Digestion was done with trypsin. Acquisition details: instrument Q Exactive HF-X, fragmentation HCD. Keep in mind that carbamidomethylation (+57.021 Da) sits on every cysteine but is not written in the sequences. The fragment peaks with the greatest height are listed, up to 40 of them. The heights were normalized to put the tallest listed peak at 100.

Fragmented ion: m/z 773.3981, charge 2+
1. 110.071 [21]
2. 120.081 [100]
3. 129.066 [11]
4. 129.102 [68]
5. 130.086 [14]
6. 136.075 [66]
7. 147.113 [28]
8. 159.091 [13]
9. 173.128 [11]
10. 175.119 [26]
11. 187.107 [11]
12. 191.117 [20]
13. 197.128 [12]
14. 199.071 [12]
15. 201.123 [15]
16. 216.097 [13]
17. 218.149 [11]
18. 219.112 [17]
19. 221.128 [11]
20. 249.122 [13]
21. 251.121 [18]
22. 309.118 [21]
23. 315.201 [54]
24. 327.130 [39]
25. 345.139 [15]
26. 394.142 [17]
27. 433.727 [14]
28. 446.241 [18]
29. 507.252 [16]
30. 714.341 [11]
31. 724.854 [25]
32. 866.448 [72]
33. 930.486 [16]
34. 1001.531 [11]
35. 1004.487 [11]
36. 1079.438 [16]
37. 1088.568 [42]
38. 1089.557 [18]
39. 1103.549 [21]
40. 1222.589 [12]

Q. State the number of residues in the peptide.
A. It contains 14 residues.

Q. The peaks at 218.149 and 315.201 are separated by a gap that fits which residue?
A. The interval measures 97.052 and matches proline (P), residue mass 97.053.

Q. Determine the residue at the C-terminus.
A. Lysine, symbol K.

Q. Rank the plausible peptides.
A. {"ESQISAEIELMPAK": "almost certain, 99%"}

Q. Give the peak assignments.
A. 129.102 [y1-H2O], 315.201 [y3], 1088.568 [y10], 327.130 [b3-H2O], 147.113 [y1], 446.241 [y4], 930.486 [y8], 201.123 [y2-NH3], 345.139 [b3], 130.086 [y1-NH3], 199.071 [b2-H2O], 218.149 [y2], 1001.531 [y9]

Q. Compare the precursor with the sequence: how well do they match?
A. From the calculated m/z, 773.3951, an error of +3.9 ppm follows.

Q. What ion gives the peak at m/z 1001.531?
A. That's y9 at m/z 1001.531, in other words the last 9 residues (AEIELMPAK), charge 1+.